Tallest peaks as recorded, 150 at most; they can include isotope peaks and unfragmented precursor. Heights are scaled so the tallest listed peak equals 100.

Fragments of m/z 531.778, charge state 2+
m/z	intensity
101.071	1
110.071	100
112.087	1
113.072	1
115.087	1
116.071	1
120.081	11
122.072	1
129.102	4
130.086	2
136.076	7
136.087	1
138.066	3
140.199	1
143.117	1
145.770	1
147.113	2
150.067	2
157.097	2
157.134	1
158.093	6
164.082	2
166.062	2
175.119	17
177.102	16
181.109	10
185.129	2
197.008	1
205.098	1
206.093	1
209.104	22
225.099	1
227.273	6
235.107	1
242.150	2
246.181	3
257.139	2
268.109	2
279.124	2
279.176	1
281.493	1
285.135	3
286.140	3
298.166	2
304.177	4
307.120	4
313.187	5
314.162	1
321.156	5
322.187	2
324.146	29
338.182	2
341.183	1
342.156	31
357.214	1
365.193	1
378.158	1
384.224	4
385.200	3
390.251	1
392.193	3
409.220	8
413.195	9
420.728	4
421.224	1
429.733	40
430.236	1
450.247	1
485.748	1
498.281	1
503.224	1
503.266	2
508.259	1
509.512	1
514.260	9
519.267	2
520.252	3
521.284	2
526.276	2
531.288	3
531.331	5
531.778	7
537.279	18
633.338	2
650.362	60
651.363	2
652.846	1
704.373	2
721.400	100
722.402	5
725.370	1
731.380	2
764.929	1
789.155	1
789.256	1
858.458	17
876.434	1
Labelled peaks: 175.119 (y1 +R) | 338.182 (y2 +Y) | 409.220 (y3 +A) | 537.279 (y4 +Q) | 650.362 (y5 +L) | 721.400 (y6 +A) | 858.458 (y7 +H) | 429.733 (y7 2+) | 503.266 (y8 2+ +F) | 205.098 (b2 +GF) | 342.156 (b3 +H) | 413.195 (b4 +A) | 526.276 (b5 +L) | 725.370 (b7 +QA) | 158.093 (y1-NH3) | 321.156 (y2-NH3) | 392.193 (y3-NH3) | 519.267 (y4-H2O) | 520.252 (y4-NH3) | 633.338 (y5-NH3) | 704.373 (y6-NH3) | 421.224 (y7-NH3 2+) | 324.146 (b3-H2O) | 177.102 (a2) | 314.162 (a3) | 385.200 (a4) | 498.281 (a5) | 531.778 (p 2+) | 157.134 (int. AL-CO) | 181.109 (int. HA-CO) | 185.129 (int. AL) | 209.104 (int. HA) | 235.107 (int. AY) | 242.150 (int. LQ) | 257.139 (int. FH-CO) | 285.135 (int. FH) | 313.187 (int. ALQ) | 322.187 (int. HAL) | 384.224 (int. ALQA) | 450.247 (int. HALQ) | 101.071 (immonium Q) | 110.071 (immonium H) | 112.087 (immonium R-NH3) | 120.081 (immonium F) | 136.076 (immonium Y) | 430.236 (y7 2+ M+1) | 651.363 (y5 M+1) | 722.402 (y6 M+1)
Top hit: GFHALQAYR
Est. probability: 0.99
Modifications: none | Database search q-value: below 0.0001 | Order not shown by the fragments: none

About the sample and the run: The peptides result from digestion with trypsin. Fragmentation mode: HCD.